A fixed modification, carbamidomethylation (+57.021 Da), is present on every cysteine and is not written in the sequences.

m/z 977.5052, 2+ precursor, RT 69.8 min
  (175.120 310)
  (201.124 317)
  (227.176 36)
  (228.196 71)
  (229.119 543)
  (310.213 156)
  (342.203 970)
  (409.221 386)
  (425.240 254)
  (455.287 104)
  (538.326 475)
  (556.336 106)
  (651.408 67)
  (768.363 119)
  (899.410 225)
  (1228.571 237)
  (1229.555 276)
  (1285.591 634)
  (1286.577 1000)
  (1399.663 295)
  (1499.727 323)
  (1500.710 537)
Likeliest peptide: DILLTIGSEIM[Oxidation]ASANSFR [99%]
Theoretical neutral mass: 1952.9877 Da
Intensity explained: 64%
Backbone bonds with an ion: 9 of 17
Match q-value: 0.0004
Residues the ladder does not order: D1-I2, S8-I10, M11-N15, S16-F17
Interpreted peaks:
175.120	y(1)
201.124	a(2)
227.176	internal IL
229.119	b(2)
342.203	b(3)
409.221	y(3)
455.287	b(4)
538.326	b(5)-H2O
556.336	b(5)
651.408	b(6)-H2O
899.410	y(8)
1228.571	y(11)
1285.591	y(12)
1499.727	y(14)

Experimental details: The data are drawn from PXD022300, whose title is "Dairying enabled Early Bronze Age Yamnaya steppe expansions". Calculus decalcified in EDTA; proteins digested with trypsin by filter-aided sample preparation or SP3; C18 StageTip cleanup; nanoLC-MS/MS on a C18 HSS T3 column, data-dependent HCD on a Q Exactive HF or a Q Exactive. Conditions of this sample: organism: Homo sapiens; material: dental calculus (ancient). Digest: trypsin. Measured on Q Exactive HF.